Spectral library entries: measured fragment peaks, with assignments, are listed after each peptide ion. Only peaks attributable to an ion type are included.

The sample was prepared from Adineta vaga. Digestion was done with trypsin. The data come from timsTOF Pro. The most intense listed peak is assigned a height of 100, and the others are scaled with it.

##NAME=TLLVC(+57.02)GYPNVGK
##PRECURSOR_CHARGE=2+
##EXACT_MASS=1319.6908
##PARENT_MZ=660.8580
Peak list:
212.105; 3 = PN internal
215.141; 13 = b2
328.223; 28 = b3
368.194; 3 = PNVG internal
381.122; 3 = C(+57.02)GY internal
399.298; 3 = a4
417.249; 8 = y4
427.294; 6 = b4
447.711; 10 = y8++
497.246; 4 = y9++
497.268; 9 = y5-NH3
514.299; 89 = y5
677.359; 18 = y6
734.383; 56 = y7
877.381; 7 = y8-NH3
894.414; 100 = y8
993.480; 54 = y9
1106.567; 18 = y10
1107.571; 20 = y10 13C
Match probability: 99%

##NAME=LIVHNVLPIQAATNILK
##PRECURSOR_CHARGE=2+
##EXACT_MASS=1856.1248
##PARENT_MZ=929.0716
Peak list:
329.184; 6 = TNI internal
435.311; 14 = a4
463.302; 27 = b4
464.263; 16 = IVHN internal
564.346; 6 = b10++
577.348; 56 = b5
588.365; 5 = y5
599.872; 10 = b11++
659.392; 8 = b6-NH3
676.414; 88 = b6
676.905; 7 = b13-H2O++
730.440; 13 = y7
761.504; 9 = a7
766.452; 62 = y14++
766.953; 65 = y14++ 13C
789.497; 100 = b7
799.478; 15 = b15++
815.984; 31 = y15++
841.494; 7 = y8-NH3
858.497; 13 = y8
920.557; 22 = precursor-NH3++
921.059; 30 = precursor-NH3++ 13C
999.635; 11 = b9
1068.642; 69 = y10
1181.727; 45 = y11
1198.738; 10 = b11
1394.846; 9 = y13
Match probability: 99%